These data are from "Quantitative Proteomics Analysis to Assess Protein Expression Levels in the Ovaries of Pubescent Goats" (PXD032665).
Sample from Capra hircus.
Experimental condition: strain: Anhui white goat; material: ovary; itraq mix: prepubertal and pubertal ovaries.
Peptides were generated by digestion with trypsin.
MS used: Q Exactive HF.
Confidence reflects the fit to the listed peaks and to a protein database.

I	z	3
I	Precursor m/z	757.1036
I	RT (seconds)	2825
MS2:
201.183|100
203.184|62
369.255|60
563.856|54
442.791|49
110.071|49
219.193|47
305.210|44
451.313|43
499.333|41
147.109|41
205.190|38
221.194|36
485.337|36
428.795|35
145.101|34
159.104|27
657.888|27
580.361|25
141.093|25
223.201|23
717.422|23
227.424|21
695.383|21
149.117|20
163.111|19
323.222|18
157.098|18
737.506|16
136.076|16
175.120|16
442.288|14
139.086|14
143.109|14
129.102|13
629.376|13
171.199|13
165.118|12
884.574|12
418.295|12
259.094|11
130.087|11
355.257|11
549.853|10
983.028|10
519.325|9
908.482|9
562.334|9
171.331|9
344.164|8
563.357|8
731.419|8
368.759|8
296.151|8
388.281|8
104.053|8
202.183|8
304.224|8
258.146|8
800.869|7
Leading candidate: (itraq8)-K(itraq8)FIEMGFIDEK(itraq8)
Confidence: near certain, 99%
Formula: C84[13C]21H169N22[15N]3O27S
Mass error: -2.9 ppm
Intensity explained: 31%
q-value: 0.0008
Neutral mass: 2268.289 Da
Ions assigned:
  104.053 M immonium
  305.210 intact tag
  369.255 b1^2+
  442.791 b2^2+
  451.313 y1
  499.333 b3^2+
  563.856 b4^2+
  580.361 y2
  629.376 b5^2+
  657.888 b6^2+
  695.383 y3
  731.419 b7^2+
  737.506 b1
  884.574 b2